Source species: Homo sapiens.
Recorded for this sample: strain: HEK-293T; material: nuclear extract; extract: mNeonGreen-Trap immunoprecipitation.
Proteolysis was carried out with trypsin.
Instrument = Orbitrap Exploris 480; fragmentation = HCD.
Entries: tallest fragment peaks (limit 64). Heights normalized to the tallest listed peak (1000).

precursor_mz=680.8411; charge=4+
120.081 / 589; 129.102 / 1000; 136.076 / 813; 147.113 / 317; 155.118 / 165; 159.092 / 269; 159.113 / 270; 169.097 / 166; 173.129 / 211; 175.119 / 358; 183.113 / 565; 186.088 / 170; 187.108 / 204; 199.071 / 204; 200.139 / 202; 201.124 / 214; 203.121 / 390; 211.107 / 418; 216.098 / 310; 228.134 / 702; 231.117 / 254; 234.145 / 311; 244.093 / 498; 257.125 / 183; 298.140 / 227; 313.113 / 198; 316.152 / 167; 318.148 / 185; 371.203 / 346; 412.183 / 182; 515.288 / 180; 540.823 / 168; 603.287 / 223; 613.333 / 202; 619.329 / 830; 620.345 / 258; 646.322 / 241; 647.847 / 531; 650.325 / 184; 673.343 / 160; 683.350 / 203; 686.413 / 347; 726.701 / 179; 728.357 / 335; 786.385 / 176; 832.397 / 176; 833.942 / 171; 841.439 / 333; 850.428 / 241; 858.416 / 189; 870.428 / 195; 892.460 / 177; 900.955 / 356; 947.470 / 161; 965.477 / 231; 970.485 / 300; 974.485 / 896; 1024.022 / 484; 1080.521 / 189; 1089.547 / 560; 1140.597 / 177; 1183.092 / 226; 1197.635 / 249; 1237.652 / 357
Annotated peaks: Imm-F = 120.081, y1-H2O = 129.102, y1 = 147.113, a2 = 200.139, b2-NH3 = 211.107, b2 = 228.134, y2 = 234.145, int ESV-H2O = 298.140, int ESV = 316.152, int SVM = 318.148, y3 = 371.203, y5 = 613.333, y18+++ = 726.701, y6 = 728.357, y13++ = 786.385, y7 = 841.439, y14++ = 850.428, y15++ = 900.955, y16-H2O++ = 965.477, y8 = 970.485, y16++ = 974.485, y17++ = 1024.022, y18++ = 1089.547
Interpretation: LNESVMVFTKDQTEKEIDEIHSK
Assignment confidence: confident
Also possible: none
PTMs: none | Elemental formula: C117H190N30O42S | Explained intensity: 44% | Cleavages seen: 14 of 22 | Protein match: E3 ubiquitin-protein ligase RAD18 (RAD18, Q9NS91) | Protein's organism: Homo sapiens